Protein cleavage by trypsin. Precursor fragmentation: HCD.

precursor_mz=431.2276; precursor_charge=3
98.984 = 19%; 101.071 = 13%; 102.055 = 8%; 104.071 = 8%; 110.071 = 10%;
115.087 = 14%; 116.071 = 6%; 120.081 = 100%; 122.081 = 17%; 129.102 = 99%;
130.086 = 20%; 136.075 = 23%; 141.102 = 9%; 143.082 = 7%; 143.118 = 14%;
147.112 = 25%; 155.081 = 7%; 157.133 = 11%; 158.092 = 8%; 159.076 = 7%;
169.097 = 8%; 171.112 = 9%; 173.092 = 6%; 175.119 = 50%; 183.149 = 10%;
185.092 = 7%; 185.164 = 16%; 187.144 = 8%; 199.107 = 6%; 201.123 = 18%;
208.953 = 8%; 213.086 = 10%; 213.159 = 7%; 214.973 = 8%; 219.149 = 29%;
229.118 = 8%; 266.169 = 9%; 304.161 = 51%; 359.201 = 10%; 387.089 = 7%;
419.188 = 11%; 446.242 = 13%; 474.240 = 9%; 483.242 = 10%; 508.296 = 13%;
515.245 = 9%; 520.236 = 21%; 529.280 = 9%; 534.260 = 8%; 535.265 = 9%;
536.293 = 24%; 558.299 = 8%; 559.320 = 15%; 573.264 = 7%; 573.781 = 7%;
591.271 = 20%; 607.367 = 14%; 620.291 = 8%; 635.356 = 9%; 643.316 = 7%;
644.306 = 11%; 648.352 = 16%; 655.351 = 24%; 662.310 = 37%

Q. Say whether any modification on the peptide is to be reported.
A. Yes, this peptide has oxidation on M4.

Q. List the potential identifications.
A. LKGM[Oxidation]LAAATDER, almost certain

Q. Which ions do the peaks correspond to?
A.
102.055	imm E
141.102	b3-H2O(2+)
158.092	y1-NH3
175.119	y1
304.161	y2
419.188	y3
446.242	b4
520.236	y4
559.320	b5
573.264	y5-H2O
591.271	y5
662.310	y6

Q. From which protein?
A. aspartate--tRNA ligase (PANT1444_LOCUS3951, A0A7S0E675, Phaeocystis antarctica), residues 78 to 89.

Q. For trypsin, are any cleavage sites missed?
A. Count: 1. Location: after K2.

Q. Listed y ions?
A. y1, y2, y3, y4, y5 and y6.